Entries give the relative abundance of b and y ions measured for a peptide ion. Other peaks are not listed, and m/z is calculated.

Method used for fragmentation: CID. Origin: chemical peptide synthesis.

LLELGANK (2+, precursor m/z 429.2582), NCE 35
> 147.11 10 = y1,
> 227.18 360 = b2,
> 261.16 20 = y2,
> 316.17 40 = y6++,
> 332.19 30 = y3,
> 356.22 130 = b3,
> 372.72 50 = y7++,
> 389.21 200 = y4,
> 469.30 80 = b4,
> 502.30 220 = y5,
> 526.32 20 = b5,
> 597.36 20 = b6,
> 631.34 999 = y6,
> 711.40 20 = b7,
> 744.43 80 = y7

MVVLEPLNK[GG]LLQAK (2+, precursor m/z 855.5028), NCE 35
> 330.18 90 = b3,
> 346.21 40 = y3,
> 443.27 50 = b4,
> 459.29 80 = y4,
> 569.82 210 = b9++,
> 572.38 130 = y5,
> 634.37 40 = y10++,
> 669.36 20 = b6,
> 682.90 20 = b11++,
> 690.91 130 = y11++,
> 740.45 240 = y12++,
> 746.93 20 = b12++,
> 782.45 40 = b7,
> 789.98 20 = y13++,
> 814.51 50 = y6,
> 896.49 20 = b8,
> 928.56 40 = y7,
> 1041.64 30 = y8,
> 1138.63 999 = b9,
> 1251.71 40 = b10,
> 1267.74 210 = y10,
> 1364.80 60 = b11,
> 1380.82 60 = y11,
> 1479.89 20 = y12,
> 1492.86 40 = b12

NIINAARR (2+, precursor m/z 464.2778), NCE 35
> 175.12 353 = y1,
> 228.13 411 = b2,
> 294.17 59 = y5++,
> 331.22 59 = y2,
> 341.22 196 = b3,
> 350.71 490 = y6++,
> 402.26 98 = y3,
> 407.26 215 = y7++,
> 455.26 999 = b4,
> 473.29 118 = y4,
> 526.30 118 = b5,
> 587.34 274 = y5,
> 597.34 20 = b6,
> 700.42 294 = y6,
> 753.44 607 = b7

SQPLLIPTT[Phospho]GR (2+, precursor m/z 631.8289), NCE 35
> 216.10 60 = b2,
> 232.14 10 = y2,
> 413.15 100 = y3,
> 426.23 40 = b4,
> 475.76 40 = y8++,
> 514.20 10 = y4,
> 524.28 999 = y9++,
> 539.32 190 = b5,
> 588.31 20 = y10++,
> 611.25 609 = y5,
> 652.40 240 = b6,
> 724.34 250 = y6,
> 749.46 20 = b7,
> 837.42 80 = y7,
> 950.51 20 = y8,
> 1047.56 250 = y9

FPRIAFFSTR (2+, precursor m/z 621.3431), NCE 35
> 175.12 45 = y1,
> 245.13 68 = b2,
> 276.17 45 = y2,
> 329.17 45 = y5++,
> 363.20 91 = y3,
> 401.23 182 = b3,
> 421.23 68 = y7++,
> 440.25 45 = b7++,
> 483.76 23 = b8++,
> 499.28 681 = y8++,
> 510.27 159 = y4,
> 514.31 182 = b4,
> 534.29 91 = b9++,
> 547.81 182 = y9++,
> 585.35 227 = b5,
> 657.34 272 = y5,
> 728.37 545 = y6,
> 732.42 272 = b6,
> 841.46 999 = y7,
> 879.49 431 = b7,
> 966.52 204 = b8,
> 997.56 23 = y8,
> 1067.57 295 = b9,
> 1094.61 68 = y9

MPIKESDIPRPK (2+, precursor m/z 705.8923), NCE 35
> 229.10 10 = b2,
> 244.17 31 = y2,
> 342.18 275 = b3,
> 343.68 51 = b6++,
> 400.27 41 = y3,
> 470.28 133 = b4,
> 471.26 61 = y8++,
> 497.32 489 = y4,
> 506.26 20 = b9++,
> 535.30 214 = y9++,
> 584.31 143 = b10++,
> 591.85 122 = y10++,
> 599.32 122 = b5,
> 610.40 999 = y5,
> 632.84 102 = b11++,
> 640.37 336 = y11++,
> 686.35 71 = b6,
> 725.43 92 = y6,
> 801.38 734 = b7,
> 812.46 367 = y7,
> 914.47 357 = b8,
> 941.51 591 = y8,
> 1011.52 20 = b9,
> 1069.60 275 = y9,
> 1167.62 82 = b10,
> 1182.68 92 = y10,
> 1264.67 20 = b11,
> 1279.74 31 = y11

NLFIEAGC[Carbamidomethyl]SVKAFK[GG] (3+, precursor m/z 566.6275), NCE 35
> 228.13 110 = b2,
> 261.16 50 = y1,
> 375.20 190 = b3,
> 397.23 20 = y6++,
> 408.22 20 = y2,
> 477.25 10 = y7++,
> 479.26 20 = y3,
> 488.29 40 = b4,
> 505.76 50 = y8++,
> 541.28 120 = y9++,
> 605.80 280 = y10++,
> 607.36 30 = y4,
> 610.31 30 = b11++,
> 617.33 30 = b5,
> 645.83 30 = b12++,
> 662.34 330 = y11++,
> 688.37 20 = b6,
> 706.42 30 = y5,
> 719.36 20 = b13++,
> 735.87 999 = y12++,
> 792.42 40 = y13++,
> 793.46 40 = y6,
> 905.42 10 = b8,
> 1210.59 20 = y10

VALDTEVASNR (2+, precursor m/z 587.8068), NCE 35
> 171.11 51 = b2,
> 175.12 51 = y1,
> 284.20 154 = b3,
> 289.16 141 = y2,
> 376.19 819 = y3,
> 388.70 77 = y7++,
> 399.22 269 = b4,
> 446.21 26 = y8++,
> 447.23 999 = y4,
> 500.27 192 = b5,
> 502.75 922 = y9++,
> 538.27 102 = y10++,
> 546.30 807 = y5,
> 629.31 423 = b6,
> 675.34 487 = y6,
> 728.38 487 = b7,
> 776.39 628 = y7,
> 799.42 525 = b8,
> 886.45 64 = b9,
> 891.42 692 = y8,
> 1000.49 64 = b10,
> 1004.50 615 = y9,
> 1075.54 64 = y10